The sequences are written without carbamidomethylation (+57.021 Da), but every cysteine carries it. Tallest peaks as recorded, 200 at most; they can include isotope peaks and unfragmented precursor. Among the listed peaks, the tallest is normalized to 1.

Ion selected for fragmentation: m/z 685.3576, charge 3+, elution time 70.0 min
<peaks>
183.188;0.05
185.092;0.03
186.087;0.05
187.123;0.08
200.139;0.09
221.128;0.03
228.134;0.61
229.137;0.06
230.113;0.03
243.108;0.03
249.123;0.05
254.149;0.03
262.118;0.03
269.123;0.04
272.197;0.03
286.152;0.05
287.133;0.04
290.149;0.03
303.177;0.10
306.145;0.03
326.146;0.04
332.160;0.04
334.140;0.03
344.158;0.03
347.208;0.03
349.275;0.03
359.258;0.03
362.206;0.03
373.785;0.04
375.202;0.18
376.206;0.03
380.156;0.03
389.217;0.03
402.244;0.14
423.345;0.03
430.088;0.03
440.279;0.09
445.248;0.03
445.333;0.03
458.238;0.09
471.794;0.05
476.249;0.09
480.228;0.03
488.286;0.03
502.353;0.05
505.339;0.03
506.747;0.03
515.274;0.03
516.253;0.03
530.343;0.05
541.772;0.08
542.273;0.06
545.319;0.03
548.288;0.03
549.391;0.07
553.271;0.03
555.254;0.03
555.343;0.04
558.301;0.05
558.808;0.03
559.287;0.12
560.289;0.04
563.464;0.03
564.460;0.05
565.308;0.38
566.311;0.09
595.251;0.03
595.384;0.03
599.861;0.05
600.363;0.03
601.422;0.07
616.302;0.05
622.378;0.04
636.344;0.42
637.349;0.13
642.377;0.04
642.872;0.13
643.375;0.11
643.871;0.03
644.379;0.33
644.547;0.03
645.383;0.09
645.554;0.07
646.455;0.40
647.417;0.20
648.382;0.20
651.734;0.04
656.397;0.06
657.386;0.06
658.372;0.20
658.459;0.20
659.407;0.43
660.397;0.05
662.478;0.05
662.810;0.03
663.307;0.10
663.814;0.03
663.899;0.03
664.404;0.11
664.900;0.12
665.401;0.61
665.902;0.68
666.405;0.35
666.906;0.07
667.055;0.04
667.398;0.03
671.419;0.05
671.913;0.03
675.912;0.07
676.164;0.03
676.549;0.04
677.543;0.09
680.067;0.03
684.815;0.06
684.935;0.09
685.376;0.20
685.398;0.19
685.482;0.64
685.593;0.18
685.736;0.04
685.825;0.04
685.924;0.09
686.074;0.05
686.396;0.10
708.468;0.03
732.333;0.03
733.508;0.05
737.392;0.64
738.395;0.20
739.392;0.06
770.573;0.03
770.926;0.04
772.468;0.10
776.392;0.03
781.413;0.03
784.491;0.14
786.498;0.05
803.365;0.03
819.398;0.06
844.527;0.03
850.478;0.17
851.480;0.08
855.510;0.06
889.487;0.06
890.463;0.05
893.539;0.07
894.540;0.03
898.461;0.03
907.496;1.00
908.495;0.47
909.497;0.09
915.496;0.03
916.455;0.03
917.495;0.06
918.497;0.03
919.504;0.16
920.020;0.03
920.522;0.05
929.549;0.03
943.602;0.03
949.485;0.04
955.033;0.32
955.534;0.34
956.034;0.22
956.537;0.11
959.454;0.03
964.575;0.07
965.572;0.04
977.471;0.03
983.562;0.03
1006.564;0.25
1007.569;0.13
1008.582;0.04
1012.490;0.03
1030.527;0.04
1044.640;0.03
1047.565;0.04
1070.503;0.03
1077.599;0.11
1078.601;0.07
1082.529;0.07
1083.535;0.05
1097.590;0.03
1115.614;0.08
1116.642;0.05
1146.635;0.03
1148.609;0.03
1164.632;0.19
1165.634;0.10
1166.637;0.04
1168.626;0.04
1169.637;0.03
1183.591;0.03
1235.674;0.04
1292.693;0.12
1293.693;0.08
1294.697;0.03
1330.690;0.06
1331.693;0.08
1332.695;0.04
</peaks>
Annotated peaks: y2+ +QR (303.177) | y3+ +V (402.244) | y4+ +Y (565.308) | y5+ +A (636.344) | y6+ +T (737.392) | y7+ +L (850.478) | y8+ +G (907.496) | y9+ +V (1006.564) | y10+ +A (1077.599) | y11+ +S (1164.632) | y12+ +A (1235.674) | y13+ +G (1292.693) | b2+ +[Carbamyl]-AI (228.134) | b3+ +F (375.202) | b4+ +T (476.249) | b8+ (819.398) | b10+ +AS (977.471) | y2-NH3+ (286.152) | y8-H2O+ (889.487) | y8-NH3+ (890.463) | y8-H2O++ (445.248) | b4-H2O+ (458.238) | b5-H2O+ (559.287) | b6-H2O+ (616.302) | b10-H2O+ (959.454) | a2+ (200.139) | a3+ (347.208) | GQ internal (186.087) | FT-CO internal (221.128) | ASA internal (230.113) | GQG internal (243.108) | FT internal (249.123) | TGQ-H2O internal (269.123) | TGQ internal (287.133) | TGQG internal (344.158) | IFT internal (362.206) | b2+ iso1 (229.137) | b3+ iso1 (376.206) | b5-H2O+ iso1 (560.289) | y4+ iso1 (566.311) | y5+ iso1 (637.349) | y6+ iso1 (738.395) | y6+ iso2 (739.392) | y7+ iso1 (851.480) | y8+ iso1 (908.495) | y8+ iso2 (909.497) | y9+ iso1 (1007.569) | y10+ iso1 (1078.601) | y11+ iso1 (1165.634) | y11+ iso2 (1166.637) | y13+ iso1 (1293.693) | y13+ iso2 (1294.697)
Peptide candidates:
* [Carbamyl]-AIFTTGQGASAVGLTAYVQR (0.99)
Modified residues: carbamylation on the N-terminus | Chemical formula: C90H144N26O29 | Calculated monoisotopic mass: 2053.0593 Da | Precursor mass error: -4.0 ppm | Bonds covered: 15 of 19 | Order not fixed by the main ion series: A1-I2, T5-Q7, Q19-R20

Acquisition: The sample was sourced from Homo sapiens. Peptides were produced with trypsin as the protease. Fragmentation was done with HCD.